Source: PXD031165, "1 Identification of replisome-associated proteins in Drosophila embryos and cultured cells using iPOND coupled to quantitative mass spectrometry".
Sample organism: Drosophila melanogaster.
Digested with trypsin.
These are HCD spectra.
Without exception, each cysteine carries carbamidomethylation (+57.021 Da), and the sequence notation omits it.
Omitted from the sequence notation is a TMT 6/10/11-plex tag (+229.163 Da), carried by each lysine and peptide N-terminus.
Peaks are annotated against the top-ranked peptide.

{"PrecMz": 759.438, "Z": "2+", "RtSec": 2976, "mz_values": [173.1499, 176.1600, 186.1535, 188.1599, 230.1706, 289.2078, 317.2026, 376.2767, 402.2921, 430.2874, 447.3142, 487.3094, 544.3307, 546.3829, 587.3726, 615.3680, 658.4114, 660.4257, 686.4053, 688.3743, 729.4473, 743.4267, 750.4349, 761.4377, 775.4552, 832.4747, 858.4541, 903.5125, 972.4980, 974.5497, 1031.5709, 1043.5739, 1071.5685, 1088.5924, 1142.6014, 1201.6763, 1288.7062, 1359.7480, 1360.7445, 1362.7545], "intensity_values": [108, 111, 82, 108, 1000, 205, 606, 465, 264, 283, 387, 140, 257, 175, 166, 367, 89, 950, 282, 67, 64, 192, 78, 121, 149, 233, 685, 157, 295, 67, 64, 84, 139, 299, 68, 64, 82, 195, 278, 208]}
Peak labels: 376.2767 -> y1 +K | 447.3142 -> y2 +A | 546.3829 -> y3 +V | 660.4257 -> y4 +N | 775.4552 -> y5 +D | 832.4747 -> y6 +G | 903.5125 -> y7 +A | 974.5497 -> y8 +A | 1031.5709 -> y9 +G | 1088.5924 -> y10 +G | 1201.6763 -> y11 +I | 317.2026 -> b1 +S | 430.2874 -> b2 +I | 487.3094 -> b3 +G | 544.3307 -> b4 +G | 615.3680 -> b5 +A | 686.4053 -> b6 +A | 743.4267 -> b7 +G | 858.4541 -> b8 +D | 972.4980 -> b9 +N | 1071.5685 -> b10 +V | 1142.6014 -> b11 +A | 289.2078 -> a1 | 402.2921 -> a2 | 587.3726 -> a5 | 658.4114 -> a6 | 1043.5739 -> a10 | 750.4349 -> parent-H2O++ | 230.1706 -> whole tag
Candidate: SIGGAAGDNVAK (firm)
Mods: only the fixed ones; Matched intensity: 85%; Cleavages seen: 11 of 11; Source protein: GM14617p (Mccc1, Q9V9T5); Location: 673-684; Species: Drosophila melanogaster; Precursor neutral mass: 1516.861 Da; Order not shown by the fragments: none